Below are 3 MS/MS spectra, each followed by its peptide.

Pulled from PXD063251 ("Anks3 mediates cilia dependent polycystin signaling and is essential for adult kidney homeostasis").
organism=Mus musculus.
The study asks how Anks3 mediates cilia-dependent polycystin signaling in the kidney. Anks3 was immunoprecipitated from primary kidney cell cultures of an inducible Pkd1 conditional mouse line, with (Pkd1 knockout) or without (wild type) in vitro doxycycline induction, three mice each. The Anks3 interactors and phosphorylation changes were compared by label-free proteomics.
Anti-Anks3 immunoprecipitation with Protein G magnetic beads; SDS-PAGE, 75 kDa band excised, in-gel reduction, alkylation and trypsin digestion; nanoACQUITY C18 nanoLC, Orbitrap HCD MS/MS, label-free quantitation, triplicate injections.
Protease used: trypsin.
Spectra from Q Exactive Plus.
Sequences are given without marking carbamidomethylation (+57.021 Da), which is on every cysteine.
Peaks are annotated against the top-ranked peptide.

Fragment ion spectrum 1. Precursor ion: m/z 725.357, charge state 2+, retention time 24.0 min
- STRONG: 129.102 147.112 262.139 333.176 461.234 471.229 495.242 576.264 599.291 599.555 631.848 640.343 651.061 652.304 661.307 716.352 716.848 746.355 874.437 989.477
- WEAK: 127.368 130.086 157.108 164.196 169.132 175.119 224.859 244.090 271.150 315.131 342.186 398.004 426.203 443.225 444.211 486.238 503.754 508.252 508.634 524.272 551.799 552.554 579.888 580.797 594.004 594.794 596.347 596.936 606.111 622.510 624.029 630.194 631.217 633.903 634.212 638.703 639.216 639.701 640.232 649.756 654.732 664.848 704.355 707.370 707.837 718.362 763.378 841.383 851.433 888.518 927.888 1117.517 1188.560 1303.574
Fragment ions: 129.10 [y1-H2O]; 130.09 [y1-NH3]; 147.11 [y1]; 244.09 [DQ internal]; 262.14 [y2]; 271.15 [b2]; 315.13 [NAE internal]; 333.18 [y3]; 342.19 [b3]; 443.23 [y4-H2O]; 444.21 [y4-NH3]; 461.23 [y4]; 471.23 [b4]; 486.24 [b8-H2O^2]; 495.24 [b8^2]; 576.26 [y5]; 594.79 [b10^2]; 599.29 [b5]; 652.30 [b11^2]; 704.36 [y6]; 716.35 [precursor-H2O^2]; 716.85 [precursor-NH3^2]; 718.36 [a6]; 746.36 [b6]; 989.48 [b8]
Putative IDs:
- RNAEQFKDQADK (0.99)
Mods: none
Cleavages seen: 10 of 11
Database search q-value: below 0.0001
Taxon: Mus musculus

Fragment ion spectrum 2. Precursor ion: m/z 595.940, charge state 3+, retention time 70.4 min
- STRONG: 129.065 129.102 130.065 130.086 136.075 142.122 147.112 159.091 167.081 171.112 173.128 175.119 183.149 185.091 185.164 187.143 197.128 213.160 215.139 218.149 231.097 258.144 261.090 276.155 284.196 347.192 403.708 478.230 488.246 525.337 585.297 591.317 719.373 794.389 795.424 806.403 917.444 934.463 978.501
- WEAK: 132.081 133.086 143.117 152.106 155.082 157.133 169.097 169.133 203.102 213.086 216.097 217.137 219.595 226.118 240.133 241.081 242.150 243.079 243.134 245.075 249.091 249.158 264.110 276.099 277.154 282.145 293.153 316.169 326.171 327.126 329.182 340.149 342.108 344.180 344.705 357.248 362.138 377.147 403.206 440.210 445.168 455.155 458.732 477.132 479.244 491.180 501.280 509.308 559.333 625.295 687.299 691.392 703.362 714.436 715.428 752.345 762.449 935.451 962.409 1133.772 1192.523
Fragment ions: 129.10 [y1-H2O]; 130.09 [y1-NH3]; 147.11 [y1]; 187.14 [a2]; 197.13 [b2-H2O]; 215.14 [b2]; 258.14 [y2-H2O]; 276.16 [y2]; 316.17 [LMA internal]; 326.17 [b3-H2O]; 329.18 [y3-H2O]; 344.18 [b3]; 347.19 [y3]; 362.14 [TEM internal]; 377.15 [TM[Oxidation]Q internal]; 403.71 [y7^2]; 458.73 [y8-H2O^2]; 478.23 [y4]; 491.18 [TEME internal]; 591.32 [y5]; 687.30 [b6-H2O]; 719.37 [y6]; 806.40 [y7]; 917.44 [y8-NH3]; 934.46 [y8]
Putative IDs:
- LTEMETM[Oxidation]QSQLMAEK (0.95)
- LTEM[Oxidation]ETMQSQLMAEK (0.05)
The site of the modification is ambiguous.
Mods: oxidation on M7
Cleavages seen: 10 of 14
Taxon: Mus musculus

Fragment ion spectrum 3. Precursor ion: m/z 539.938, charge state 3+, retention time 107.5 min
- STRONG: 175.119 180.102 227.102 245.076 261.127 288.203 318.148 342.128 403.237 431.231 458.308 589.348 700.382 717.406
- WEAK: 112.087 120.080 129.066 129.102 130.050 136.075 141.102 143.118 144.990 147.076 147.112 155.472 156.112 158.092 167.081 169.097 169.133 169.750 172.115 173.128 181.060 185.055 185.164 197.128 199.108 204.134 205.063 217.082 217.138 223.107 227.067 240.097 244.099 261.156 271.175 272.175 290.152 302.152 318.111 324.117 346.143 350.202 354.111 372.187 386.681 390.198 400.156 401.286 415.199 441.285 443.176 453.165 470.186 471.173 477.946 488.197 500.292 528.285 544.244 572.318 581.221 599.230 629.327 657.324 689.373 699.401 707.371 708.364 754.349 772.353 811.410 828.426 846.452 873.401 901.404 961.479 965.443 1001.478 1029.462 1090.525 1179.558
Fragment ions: 112.09 [Imm-R-NH3]; 158.09 [y1-NH3]; 175.12 [y1]; 197.13 [b2-CH4SO]; 199.11 [PE-CO internal]; 205.06 [M[Oxidation]G internal]; 217.08 [ED-CO internal]; 227.07 [ED-H2O internal]; 227.10 [PE internal]; 245.08 [ED internal]; 261.13 [b2]; 271.18 [y2-NH3]; 288.20 [y2]; 290.15 [a3]; 302.15 [MGL internal]; 318.15 [b3]; 324.12 [PED-H2O internal]; 342.13 [PED internal]; 401.29 [y3]; 403.24 [a4]; 415.20 [M[Oxidation]GIP internal]; 431.23 [b4]; 441.29 [y4-NH3]; 458.31 [y4]; 471.17 [PEDE internal]; 500.29 [a5]; 528.29 [b5]; 572.32 [y5-NH3]; 589.35 [y5]; 599.23 [PEDEQ internal]; 657.32 [b6]; 700.38 [y6-NH3]; 717.41 [y6]; 754.35 [b7-H2O]; 772.35 [b7]; 846.45 [y7]; 873.40 [a8]; 901.40 [b8]; 961.48 [y8]; 1029.46 [b9]; 1090.53 [y9]
Putative IDs:
- IM[Oxidation]GIPEDEQMGLLR (0.99)
Mods: oxidation on M2
Cleavages seen: 12 of 13
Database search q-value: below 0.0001
Taxon: Mus musculus